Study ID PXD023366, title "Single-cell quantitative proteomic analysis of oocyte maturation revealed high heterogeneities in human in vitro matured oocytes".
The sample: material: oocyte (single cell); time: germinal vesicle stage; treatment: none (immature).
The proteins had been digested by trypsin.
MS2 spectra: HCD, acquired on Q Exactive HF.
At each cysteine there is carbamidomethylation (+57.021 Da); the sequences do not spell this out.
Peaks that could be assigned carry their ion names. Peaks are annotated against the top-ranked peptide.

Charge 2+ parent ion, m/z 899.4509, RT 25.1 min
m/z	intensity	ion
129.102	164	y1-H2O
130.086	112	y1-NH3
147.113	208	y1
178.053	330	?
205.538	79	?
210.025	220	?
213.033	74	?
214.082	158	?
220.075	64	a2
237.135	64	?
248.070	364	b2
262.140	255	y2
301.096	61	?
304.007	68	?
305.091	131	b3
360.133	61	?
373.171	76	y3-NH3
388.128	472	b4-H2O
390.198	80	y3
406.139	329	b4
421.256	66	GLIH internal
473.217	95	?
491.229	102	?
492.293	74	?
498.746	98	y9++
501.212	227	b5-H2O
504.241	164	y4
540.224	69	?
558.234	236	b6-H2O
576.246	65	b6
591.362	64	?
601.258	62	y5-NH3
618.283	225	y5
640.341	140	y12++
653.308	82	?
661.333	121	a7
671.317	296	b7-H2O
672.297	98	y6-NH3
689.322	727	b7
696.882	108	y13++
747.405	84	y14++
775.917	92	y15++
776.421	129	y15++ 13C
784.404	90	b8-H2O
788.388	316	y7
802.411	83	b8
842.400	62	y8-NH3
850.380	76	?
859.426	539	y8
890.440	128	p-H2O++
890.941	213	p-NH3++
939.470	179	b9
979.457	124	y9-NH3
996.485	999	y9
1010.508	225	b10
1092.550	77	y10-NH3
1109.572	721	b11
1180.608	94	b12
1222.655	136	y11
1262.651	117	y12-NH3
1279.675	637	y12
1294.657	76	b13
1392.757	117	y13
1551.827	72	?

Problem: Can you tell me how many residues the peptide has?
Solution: It has 17 residues.

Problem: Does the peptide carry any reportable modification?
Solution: No reportable modification.

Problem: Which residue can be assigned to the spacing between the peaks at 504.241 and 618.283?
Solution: Here the gap is 114.042, a match for asparagine (N) with its residue mass of 114.043.

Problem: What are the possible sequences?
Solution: SCGTIGLIHAVANNQDK (confidence 99%)

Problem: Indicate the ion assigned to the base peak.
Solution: That peak, m/z 996.485, is y9: the last 9 residues (HAVANNQDK), charge 1+.

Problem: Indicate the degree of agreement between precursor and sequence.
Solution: The deviation from the calculated m/z of 899.4492 is +1.8 ppm.

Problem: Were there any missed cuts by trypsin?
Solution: No, none.

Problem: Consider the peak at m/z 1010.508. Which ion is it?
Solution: m/z 1010.508 = b10; the first 10 residues (SCGTIGLIHA), charge 1+.